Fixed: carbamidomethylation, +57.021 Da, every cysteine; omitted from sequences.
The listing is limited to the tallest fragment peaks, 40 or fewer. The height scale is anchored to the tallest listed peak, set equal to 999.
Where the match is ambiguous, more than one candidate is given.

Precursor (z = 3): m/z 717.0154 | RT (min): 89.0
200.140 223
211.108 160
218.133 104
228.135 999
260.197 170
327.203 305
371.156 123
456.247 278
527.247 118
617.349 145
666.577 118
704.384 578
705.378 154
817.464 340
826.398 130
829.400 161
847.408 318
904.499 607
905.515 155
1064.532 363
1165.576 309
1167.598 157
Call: LNVEPDGTGTTCSLSDEILK, probability 99%
Precursor mass error: -0.6 ppm
Matched intensity: 84%
Bonds covered: 11 of 19
Protein match: Peroxiredoxin-5 (RvY_07519-1, A0A1D1V2Q5)
Protein positions: 138-157
Protein's organism: Ramazzottius varieornatus
Observed mass: 2148.024 Da
What each peak is:
mz,ion
200.140,a2
211.108,b2-NH3
228.135,b2
260.197,y2
327.203,b3
371.156,PDGT internal
456.247,b4
617.349,y5
704.384,y6
817.464,y7
826.398,b8
847.408,y16²⁺
904.499,y8
1064.532,y9
1165.576,y10

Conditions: Species in the dataset: Ramazzottius varieornatus and Hypsibius exemplaris. Recorded for this sample: material: storage cells; treatment: starved 48 h. Proteolysis: trypsin. Peptides were fragmented with HCD and the spectra were recorded on Orbitrap Exploris 480.